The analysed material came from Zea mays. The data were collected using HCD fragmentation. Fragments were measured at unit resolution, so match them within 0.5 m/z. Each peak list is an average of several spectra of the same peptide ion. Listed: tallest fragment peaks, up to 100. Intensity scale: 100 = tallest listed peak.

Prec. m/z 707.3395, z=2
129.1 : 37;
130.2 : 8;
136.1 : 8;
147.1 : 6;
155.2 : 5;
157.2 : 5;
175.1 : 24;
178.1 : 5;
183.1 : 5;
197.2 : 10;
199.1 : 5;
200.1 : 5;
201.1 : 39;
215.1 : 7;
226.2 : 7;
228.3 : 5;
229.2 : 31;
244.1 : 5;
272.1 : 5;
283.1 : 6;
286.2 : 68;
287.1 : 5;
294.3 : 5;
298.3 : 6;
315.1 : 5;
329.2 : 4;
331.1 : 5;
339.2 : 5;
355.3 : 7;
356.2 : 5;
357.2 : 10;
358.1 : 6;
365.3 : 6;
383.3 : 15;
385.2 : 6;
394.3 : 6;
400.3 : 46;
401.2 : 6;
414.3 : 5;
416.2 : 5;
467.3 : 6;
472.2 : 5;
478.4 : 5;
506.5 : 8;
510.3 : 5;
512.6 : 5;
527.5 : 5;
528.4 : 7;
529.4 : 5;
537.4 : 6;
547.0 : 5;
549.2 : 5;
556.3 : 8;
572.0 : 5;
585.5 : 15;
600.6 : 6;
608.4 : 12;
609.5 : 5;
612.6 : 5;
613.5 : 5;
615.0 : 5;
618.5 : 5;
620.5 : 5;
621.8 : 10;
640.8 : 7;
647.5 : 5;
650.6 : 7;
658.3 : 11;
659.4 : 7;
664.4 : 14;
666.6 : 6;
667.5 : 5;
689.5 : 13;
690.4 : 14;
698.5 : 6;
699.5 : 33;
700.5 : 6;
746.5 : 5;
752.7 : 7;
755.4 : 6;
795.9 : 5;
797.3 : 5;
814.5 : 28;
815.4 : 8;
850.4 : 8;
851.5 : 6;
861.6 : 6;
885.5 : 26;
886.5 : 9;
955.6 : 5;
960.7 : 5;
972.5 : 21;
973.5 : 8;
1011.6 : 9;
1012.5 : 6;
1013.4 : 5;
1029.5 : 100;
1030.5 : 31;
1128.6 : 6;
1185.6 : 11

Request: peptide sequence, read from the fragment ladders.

The uncharged mass of the precursor at m/z 707.3395 (2+) is 1412.664 Da.

y ladder as read from the C-terminus, with water plus a proton (19.018) as the base:
y1 175.1: +156.1 = R
y3 400.3: +225.2 = a gap, perhaps K/Q + P
y4 528.4: +128.1 = K/Q
y5 585.5: +57.1 = G
y6 699.5: +114.0 = N
y7 814.5: +115.0 = D
y8 885.5: +71.0 = A
y9 972.5: +87.0 = S
y10 1029.5: +57.0 = G
y11 1128.6: +99.1 = V
y12 1185.6: +57.0 = G
Beyond the last y ion, up to the whole peptide (MH+): 228.1 = a gap, perhaps D + L/I, or E + V, or M + P, or N + N

The b ladder begins at 1.007 (a proton) and is read from the N-terminus:
b2 229.2: +228.2 = a gap, perhaps D + L/I, or E + V, or M + P, or N + N
b3 286.2: +57.0 = G
b4 385.2: +99.0 = V

Combined: [228.2 Da]GVGSADNG(K/Q)[225.2 Da]R. These steps give only the mass of each gap.

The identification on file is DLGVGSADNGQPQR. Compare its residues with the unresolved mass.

228.2 Da is DL, whose residues add up to 228.111.
225.2 Da is PQ, whose residues add up to 225.111.
Total: 1412.664 Da calculated, 1412.664 Da from the precursor.

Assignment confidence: 0.99
Peaks accounted for:
157.2 y1-H2O
175.1 y1
201.1 a2
229.2 b2
286.2 b3
357.2 a4
383.3 y3-NH3
385.2 b4
400.3 y3
401.2 y3 isotope
414.3 a5
510.3 y4-H2O
528.4 y4
585.5 y5
699.5 y6
700.5 y6 isotope
814.5 y7
815.4 y7 isotope
885.5 y8
972.5 y9
973.5 y9 isotope
1011.6 y10-H2O
1029.5 y10
1030.5 y10 isotope
1128.6 y11
1185.6 y12